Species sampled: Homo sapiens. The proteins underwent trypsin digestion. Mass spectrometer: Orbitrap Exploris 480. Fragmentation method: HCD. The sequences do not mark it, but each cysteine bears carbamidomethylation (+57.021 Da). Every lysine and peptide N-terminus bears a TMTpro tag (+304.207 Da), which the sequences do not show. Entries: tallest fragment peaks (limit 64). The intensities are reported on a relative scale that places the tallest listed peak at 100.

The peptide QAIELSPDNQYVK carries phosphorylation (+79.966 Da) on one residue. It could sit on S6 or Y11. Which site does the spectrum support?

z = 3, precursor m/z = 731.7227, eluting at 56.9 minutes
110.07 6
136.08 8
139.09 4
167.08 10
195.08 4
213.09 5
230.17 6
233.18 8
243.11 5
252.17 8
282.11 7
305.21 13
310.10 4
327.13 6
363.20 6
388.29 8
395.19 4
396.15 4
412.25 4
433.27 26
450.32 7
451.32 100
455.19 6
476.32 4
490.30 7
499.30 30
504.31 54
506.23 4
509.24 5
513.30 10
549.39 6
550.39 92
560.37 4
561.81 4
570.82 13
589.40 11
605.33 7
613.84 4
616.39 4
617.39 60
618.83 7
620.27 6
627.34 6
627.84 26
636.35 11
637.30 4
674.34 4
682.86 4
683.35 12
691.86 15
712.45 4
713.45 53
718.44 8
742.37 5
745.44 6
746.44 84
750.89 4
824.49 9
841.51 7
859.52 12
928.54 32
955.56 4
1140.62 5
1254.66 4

What is seen for y3 at 713.45 and y5 at 955.56 fits S6 and does not fit Y11. The location is S6: QAIELS[Phospho]PDNQYVK.

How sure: very strong
Annotation: imm Y at 136.08 | internal-PD at 213.09 | internal-NQ at 243.11 | cleaved tag at 305.21 | internal-PDN at 327.13 | b1 at 433.27 | y1 at 451.32 | internal-PDNQ at 455.19 | a2 at 476.32 | b2 at 504.31 | y2 at 550.39 | a3 at 589.40 | b3 at 617.39 | y8-H3PO4 2+ at 618.83 | y3 at 713.45 | a4 at 718.44 | b4 at 746.44 | y4-NH3 at 824.49 | y4 at 841.51 | b5 at 859.52 | b6-H3PO4 at 928.54 | y5 at 955.56 | b8-H3PO4 at 1140.62 | b9-H3PO4 at 1254.66